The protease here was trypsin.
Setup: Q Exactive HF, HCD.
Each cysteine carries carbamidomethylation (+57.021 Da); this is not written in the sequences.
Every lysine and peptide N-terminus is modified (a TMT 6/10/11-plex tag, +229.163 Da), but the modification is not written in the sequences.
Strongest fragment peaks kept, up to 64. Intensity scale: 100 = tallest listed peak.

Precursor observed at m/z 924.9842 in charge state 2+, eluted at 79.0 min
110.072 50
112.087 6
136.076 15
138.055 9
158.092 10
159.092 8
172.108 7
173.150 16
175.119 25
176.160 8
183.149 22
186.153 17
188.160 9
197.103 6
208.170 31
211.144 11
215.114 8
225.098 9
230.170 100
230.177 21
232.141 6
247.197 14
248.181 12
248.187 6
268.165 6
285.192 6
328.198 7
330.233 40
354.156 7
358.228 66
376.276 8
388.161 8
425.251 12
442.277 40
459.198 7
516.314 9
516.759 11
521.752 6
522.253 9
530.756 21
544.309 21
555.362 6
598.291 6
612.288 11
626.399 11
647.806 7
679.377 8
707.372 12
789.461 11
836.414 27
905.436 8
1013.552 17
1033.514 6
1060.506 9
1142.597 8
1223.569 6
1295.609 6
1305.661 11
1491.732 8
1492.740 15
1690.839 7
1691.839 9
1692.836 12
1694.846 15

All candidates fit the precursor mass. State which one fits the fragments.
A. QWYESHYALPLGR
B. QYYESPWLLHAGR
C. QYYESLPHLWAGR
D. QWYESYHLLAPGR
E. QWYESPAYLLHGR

It is A, QWYESHYALPLGR. How many b and y ions match? 19 for A, 4 for B, 4 for C, 13 for D and 10 for E.

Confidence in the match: 99%
Identified fragments: 110.072 immonium H | 112.087 immonium R-NH3 | 136.076 immonium Y | 158.092 y1-NH3 | 159.092 immonium W | 175.119 y1 | 183.149 int. LP-CO | 197.103 int. SH-CO | 211.144 int. LP | 215.114 y2-NH3 | 225.098 int. SH | 230.170 intact tag | 232.141 y2 | 268.165 int. PLG | 328.198 y3-NH3 | 330.233 a1 | 358.228 b1 | 388.161 int. SHY | 425.251 y4-NH3 | 442.277 y4 | 459.198 int. SHYA | 516.314 a2 | 521.752 b6-H2O++ | 530.756 b6++ | 544.309 b2 | 555.362 y5 | 612.288 b7++ | 626.399 y6 | 647.806 b8++ | 679.377 a3 | 707.372 b3 | 789.461 y7 | 836.414 b4 | 905.436 b5-H2O | 1013.552 y9 | 1060.506 b6 | 1142.597 y10 | 1223.569 b7 | 1305.661 y11 | 1491.732 y12 | 1492.740 y12 isotope